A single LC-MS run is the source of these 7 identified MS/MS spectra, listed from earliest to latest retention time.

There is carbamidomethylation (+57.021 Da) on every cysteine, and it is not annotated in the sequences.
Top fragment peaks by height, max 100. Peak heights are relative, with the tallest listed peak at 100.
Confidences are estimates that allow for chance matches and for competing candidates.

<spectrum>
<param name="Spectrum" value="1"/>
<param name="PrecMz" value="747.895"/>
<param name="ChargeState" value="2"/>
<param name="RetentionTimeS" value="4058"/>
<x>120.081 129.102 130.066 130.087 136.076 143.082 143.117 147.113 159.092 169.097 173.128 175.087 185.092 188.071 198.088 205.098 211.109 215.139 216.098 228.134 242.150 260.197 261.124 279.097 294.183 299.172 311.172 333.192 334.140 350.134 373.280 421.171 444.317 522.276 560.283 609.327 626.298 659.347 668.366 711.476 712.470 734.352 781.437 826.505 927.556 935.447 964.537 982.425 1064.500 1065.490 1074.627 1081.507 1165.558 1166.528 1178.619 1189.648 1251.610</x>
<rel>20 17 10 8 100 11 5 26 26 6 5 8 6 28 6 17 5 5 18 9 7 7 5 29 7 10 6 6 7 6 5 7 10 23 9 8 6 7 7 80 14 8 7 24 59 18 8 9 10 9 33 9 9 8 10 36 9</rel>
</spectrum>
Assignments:
m/z 120.081: immonium F
m/z 129.102: y1-18
m/z 130.087: y1-17
m/z 136.076: immonium Y
m/z 143.082: b2
m/z 147.113: y1
m/z 169.097: internal PA
m/z 242.150: internal AVA
m/z 260.197: y2
m/z 279.097: internal YD
m/z 350.134: internal AYD
m/z 373.280: y3
m/z 421.171: b4
m/z 444.317: y4
m/z 711.476: y7
m/z 826.505: y8
m/z 927.556: y9
m/z 1074.627: y10
m/z 1189.648: y11
Best match: AAYDFTDPAVAIIK
Probability correct: 0.99

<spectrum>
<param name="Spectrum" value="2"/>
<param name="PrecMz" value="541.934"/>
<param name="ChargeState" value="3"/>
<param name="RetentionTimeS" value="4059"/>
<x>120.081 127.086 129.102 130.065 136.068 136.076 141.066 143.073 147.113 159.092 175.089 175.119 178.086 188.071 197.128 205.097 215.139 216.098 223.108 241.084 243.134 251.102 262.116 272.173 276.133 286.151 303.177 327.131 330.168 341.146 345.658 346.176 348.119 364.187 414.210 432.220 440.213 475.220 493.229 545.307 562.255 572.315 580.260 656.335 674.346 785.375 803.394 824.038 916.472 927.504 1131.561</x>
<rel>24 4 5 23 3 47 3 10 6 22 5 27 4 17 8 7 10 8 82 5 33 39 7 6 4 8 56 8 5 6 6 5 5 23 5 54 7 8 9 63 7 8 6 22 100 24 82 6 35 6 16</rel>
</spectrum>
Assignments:
m/z 136.076: immonium Y
m/z 175.119: y1
m/z 215.139: internal LE-28
m/z 216.098: internal SQ
m/z 223.108: a2
m/z 243.134: internal LE
m/z 251.102: b2
m/z 286.151: y2-17
m/z 303.177: y2
m/z 330.168: internal LES
m/z 346.176: b3-18
m/z 364.187: b3
m/z 414.210: y3-18
m/z 432.220: y3
m/z 475.220: b4-18
m/z 493.229: b4
m/z 545.307: y4
m/z 562.255: b5-18
m/z 580.260: b5
m/z 656.335: y5-18
m/z 674.346: y5
m/z 785.375: y6-18
m/z 803.394: y6
m/z 916.472: y7
m/z 1131.561: y9
Best match: SYLESQLEELEQR
Probability correct: 0.99

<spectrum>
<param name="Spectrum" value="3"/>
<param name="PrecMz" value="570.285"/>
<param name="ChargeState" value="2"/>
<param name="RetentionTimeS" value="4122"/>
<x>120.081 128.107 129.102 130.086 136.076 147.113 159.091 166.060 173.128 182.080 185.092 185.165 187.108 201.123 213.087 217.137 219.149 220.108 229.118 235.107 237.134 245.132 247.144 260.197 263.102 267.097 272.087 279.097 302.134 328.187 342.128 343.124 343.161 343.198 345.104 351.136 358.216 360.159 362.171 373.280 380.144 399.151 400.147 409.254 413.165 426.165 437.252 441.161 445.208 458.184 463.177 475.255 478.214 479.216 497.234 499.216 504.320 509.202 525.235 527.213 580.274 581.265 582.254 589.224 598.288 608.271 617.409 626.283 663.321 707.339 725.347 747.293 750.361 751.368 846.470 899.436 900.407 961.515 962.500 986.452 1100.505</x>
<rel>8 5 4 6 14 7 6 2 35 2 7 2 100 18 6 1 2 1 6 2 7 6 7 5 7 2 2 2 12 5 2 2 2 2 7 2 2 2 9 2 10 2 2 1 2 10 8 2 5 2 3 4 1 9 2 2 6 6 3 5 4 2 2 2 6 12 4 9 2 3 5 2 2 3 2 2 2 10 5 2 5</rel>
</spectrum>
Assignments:
m/z 120.081: immonium F
m/z 136.076: immonium Y
m/z 173.128: a2
m/z 185.092: internal DP-28
m/z 187.108: y2
m/z 201.123: b2
m/z 213.087: internal DP
m/z 219.149: internal FV-28
m/z 229.118: internal LD
m/z 235.107: internal DF-28
m/z 247.144: internal FV
m/z 263.102: internal DF
m/z 279.097: internal YD
m/z 302.134: y3
m/z 328.187: internal VLD
m/z 362.171: internal DFV
m/z 380.144: internal TYD
m/z 426.165: internal YDF
m/z 475.255: internal DFVL
m/z 479.216: b4
m/z 525.235: internal YDFV
m/z 527.213: internal TYDF
m/z 598.288: a5
m/z 608.271: b5-18
m/z 626.283: b5
m/z 707.339: b6-18
m/z 725.347: b6
Best match: VTYDFVLDPA
Probability correct: 0.99

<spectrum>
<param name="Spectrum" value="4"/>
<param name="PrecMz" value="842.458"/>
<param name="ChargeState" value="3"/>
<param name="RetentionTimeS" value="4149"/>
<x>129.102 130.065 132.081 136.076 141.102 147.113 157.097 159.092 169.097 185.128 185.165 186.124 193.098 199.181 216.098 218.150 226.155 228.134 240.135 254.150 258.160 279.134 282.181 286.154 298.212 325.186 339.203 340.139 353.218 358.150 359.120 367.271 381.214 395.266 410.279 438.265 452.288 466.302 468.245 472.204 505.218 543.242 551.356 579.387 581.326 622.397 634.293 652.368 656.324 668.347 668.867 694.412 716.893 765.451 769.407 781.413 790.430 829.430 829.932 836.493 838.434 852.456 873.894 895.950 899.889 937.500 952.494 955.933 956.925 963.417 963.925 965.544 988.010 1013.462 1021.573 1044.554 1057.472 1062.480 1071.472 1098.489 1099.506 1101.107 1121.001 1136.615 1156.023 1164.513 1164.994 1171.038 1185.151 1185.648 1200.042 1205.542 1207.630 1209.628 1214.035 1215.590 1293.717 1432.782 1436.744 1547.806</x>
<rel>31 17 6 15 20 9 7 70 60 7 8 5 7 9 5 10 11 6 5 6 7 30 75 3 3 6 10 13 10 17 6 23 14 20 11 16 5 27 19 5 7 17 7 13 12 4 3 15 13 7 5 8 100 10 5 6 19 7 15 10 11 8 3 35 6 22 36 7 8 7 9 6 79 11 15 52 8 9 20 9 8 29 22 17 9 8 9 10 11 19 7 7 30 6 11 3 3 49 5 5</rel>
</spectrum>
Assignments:
m/z 129.102: a2
m/z 136.076: immonium Y
m/z 141.102: internal PA-28
m/z 147.113: y1
m/z 157.097: b2
m/z 169.097: internal PA
m/z 185.128: internal AL
m/z 186.124: internal KG
m/z 218.150: y2
m/z 226.155: a3
m/z 254.150: b3
m/z 282.181: internal PAL
m/z 298.212: internal ALI
m/z 325.186: b4
m/z 359.120: internal DQD
m/z 381.214: y3
m/z 395.266: internal PALI
m/z 410.279: a5
m/z 438.265: b5
m/z 466.302: internal PALIA
m/z 468.245: y4
m/z 472.204: internal IDQD
m/z 551.356: b6
m/z 579.387: internal PALIAI
m/z 581.326: y5
m/z 622.397: b7
m/z 652.368: y6
m/z 716.893: y14(2+)
m/z 765.451: y7
m/z 781.413: b16(2+)
m/z 790.430: y23(3+)
m/z 829.430: y16-18(2+)
m/z 829.932: y16-17(2+)
m/z 836.493: y8
m/z 838.434: y16(2+)
m/z 895.950: y17(2+)
m/z 937.500: b19(2+)
m/z 952.494: y18(2+)
m/z 988.010: y19(2+)
m/z 1021.573: y10
m/z 1044.554: y20(2+)
m/z 1101.107: y21(2+)
m/z 1136.615: y22(2+)
m/z 1185.151: y23(2+)
m/z 1185.648: y23(2+) 13C
m/z 1207.630: y12
m/z 1432.782: y14
m/z 1547.806: y15
Best match: GVPALIAIDQDPKGEGQALALSYAK
Probability correct: 0.99

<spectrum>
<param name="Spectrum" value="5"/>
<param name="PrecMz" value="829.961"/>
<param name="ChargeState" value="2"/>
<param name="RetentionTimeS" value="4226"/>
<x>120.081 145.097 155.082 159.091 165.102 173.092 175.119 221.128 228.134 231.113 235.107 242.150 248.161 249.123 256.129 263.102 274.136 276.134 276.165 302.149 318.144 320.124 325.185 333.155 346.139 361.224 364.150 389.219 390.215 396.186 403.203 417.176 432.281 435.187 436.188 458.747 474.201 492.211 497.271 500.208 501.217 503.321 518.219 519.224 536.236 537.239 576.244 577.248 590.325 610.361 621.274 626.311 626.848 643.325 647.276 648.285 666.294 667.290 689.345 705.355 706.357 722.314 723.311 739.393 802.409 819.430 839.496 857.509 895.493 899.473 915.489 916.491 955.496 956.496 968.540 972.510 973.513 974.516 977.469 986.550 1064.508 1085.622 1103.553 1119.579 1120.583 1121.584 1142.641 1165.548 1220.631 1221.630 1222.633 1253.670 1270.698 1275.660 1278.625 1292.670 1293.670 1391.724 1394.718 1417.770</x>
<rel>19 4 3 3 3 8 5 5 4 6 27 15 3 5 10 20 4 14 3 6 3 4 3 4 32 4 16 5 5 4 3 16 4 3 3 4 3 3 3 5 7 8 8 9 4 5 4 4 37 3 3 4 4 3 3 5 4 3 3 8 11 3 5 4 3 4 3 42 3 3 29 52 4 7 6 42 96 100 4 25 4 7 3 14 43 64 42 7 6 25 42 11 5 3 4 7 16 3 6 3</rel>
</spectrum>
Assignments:
m/z 120.081: immonium F
m/z 242.150: b3
m/z 248.161: y2
m/z 361.224: a4
m/z 389.219: b4
m/z 432.281: y4
m/z 503.321: y5
m/z 626.848: y13-18(2+)
m/z 802.409: b8
m/z 839.496: y9-18
m/z 857.509: y9
m/z 968.540: y10-18
m/z 986.550: y10
m/z 1085.622: y11
m/z 1142.641: y12
m/z 1253.670: y13-17
m/z 1270.698: y13
m/z 1417.770: y14
Best match: AGIFQGVEPSAVAALTK
Probability correct: 0.99

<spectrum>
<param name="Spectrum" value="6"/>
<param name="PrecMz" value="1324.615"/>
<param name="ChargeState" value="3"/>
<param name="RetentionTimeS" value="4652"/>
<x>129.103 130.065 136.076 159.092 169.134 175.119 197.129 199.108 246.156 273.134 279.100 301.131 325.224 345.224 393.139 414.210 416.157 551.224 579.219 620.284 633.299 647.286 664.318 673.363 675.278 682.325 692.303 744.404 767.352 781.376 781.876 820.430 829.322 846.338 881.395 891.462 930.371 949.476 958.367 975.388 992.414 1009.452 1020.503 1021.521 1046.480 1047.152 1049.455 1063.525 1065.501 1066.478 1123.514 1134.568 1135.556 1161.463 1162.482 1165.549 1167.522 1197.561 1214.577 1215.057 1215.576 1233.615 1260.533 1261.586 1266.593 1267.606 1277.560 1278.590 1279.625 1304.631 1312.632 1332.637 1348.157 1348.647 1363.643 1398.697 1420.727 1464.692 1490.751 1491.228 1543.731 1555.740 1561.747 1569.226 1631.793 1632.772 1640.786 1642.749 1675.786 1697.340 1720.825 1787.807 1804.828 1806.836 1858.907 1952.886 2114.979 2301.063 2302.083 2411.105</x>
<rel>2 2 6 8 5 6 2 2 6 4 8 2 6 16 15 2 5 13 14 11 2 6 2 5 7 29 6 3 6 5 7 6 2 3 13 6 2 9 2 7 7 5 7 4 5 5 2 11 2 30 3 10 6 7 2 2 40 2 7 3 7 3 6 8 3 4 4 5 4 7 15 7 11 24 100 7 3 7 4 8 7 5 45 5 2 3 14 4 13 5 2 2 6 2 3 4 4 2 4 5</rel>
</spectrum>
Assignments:
m/z 136.076: immonium Y
m/z 159.092: immonium W
m/z 169.134: internal PV-28
m/z 175.119: y1
m/z 197.129: internal PV
m/z 199.108: internal PT
m/z 246.156: y2
m/z 273.134: internal NW-28
m/z 279.100: b2
m/z 301.131: internal NW
m/z 325.224: internal PVK
m/z 345.224: y3
m/z 393.139: b3
m/z 416.157: internal DNW
m/z 551.224: a4
m/z 579.219: b4
m/z 620.284: y5
m/z 673.363: internal PVKGQY
m/z 675.278: b5-17
m/z 682.325: y12(2+)
m/z 692.303: b5
m/z 767.352: y6
m/z 781.376: y14(2+)
m/z 781.876: y14(2+) 13C
m/z 846.338: b7-17
m/z 881.395: y7
m/z 975.388: b8-17
m/z 992.414: b8
m/z 1009.452: y8
m/z 1049.455: y9-17
m/z 1066.478: y9
m/z 1161.463: b9-17
m/z 1167.522: y10
m/z 1214.577: y21(2+)
m/z 1260.533: b10-17
m/z 1266.593: y11
m/z 1277.560: b10
m/z 1312.632: y23(2+)
m/z 1348.157: y24(2+)
m/z 1363.643: y12
m/z 1464.692: y13
m/z 1543.731: y14-18
m/z 1561.747: y14
m/z 1631.793: y29-18(2+)
m/z 1640.786: y29(2+)
m/z 1675.786: y15
m/z 1697.340: y30(2+)
m/z 1787.807: y16-17
m/z 1804.828: y16
m/z 2114.979: y18
m/z 2411.105: b20
Best match: YDNWIGNEWVAPVKGQYFENPTPVTGQNFCDVAR
Probability correct: 0.99

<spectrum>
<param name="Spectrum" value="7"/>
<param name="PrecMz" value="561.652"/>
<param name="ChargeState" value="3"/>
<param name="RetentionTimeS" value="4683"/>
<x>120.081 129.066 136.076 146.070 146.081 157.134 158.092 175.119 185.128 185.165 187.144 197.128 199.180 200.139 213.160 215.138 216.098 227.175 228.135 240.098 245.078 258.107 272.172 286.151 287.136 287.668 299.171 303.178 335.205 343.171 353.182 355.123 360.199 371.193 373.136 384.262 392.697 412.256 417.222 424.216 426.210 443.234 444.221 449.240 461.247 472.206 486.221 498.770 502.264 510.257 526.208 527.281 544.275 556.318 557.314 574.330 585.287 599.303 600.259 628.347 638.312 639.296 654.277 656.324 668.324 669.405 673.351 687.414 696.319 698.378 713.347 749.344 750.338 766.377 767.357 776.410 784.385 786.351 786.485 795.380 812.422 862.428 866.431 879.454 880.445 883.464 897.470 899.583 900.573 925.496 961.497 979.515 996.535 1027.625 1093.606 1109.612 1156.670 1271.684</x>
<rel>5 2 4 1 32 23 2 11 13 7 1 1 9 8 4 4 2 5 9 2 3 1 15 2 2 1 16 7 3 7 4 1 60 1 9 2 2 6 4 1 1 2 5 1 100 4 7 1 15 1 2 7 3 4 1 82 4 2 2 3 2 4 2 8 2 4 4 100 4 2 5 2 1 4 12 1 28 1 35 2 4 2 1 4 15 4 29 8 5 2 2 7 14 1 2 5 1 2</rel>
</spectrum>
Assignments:
m/z 129.066: internal GA
m/z 157.134: a2
m/z 158.092: y1-17
m/z 175.119: y1
m/z 185.128: b2
m/z 185.165: internal IV-28
m/z 187.144: internal IT-28
m/z 197.128: internal IT-18
m/z 199.180: internal LI-28
m/z 200.139: internal LN-28
m/z 213.160: internal IV
m/z 215.138: internal IT
m/z 216.098: internal TGG
m/z 227.175: internal LI
m/z 228.135: internal LN
m/z 240.098: internal EQ-18
m/z 245.078: internal DE
m/z 258.107: internal EQ
m/z 286.151: y3-17
m/z 287.136: internal TGGA
m/z 287.668: y6(2+)
m/z 299.171: b3
m/z 303.178: y3
m/z 335.205: y7-18(2+)
m/z 343.171: y4-17
m/z 353.182: internal EQI-18
m/z 355.123: internal DEQ-18
m/z 360.199: y4
m/z 371.193: internal EQI
m/z 373.136: internal DEQ
m/z 384.262: a4
m/z 412.256: b4
m/z 443.234: y5-18
m/z 444.221: y5-17
m/z 461.247: y5
m/z 472.206: internal NLDE
m/z 486.221: internal LDEQ
m/z 510.257: b5-17
m/z 527.281: b5
m/z 556.318: y6-18
m/z 574.330: y6
m/z 638.312: b6-18
m/z 639.296: b6-17
m/z 656.324: b6
m/z 669.405: y7-18
m/z 687.414: y7
m/z 766.377: b7-18
m/z 767.357: b7-17
m/z 784.385: b7
m/z 786.485: y8
m/z 879.454: b8-18
m/z 880.445: b8-17
m/z 897.470: b8
m/z 979.515: b9-17
m/z 996.535: b9
m/z 1027.625: y10
m/z 1109.612: b10
m/z 1156.670: y11
m/z 1271.684: y12
Best match: ALNLDEQIVLITGGAR
Probability correct: 0.99

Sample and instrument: The peptides result from digestion with trypsin. For these measurements the instrument was Q Exactive and fragmentation was done by HCD.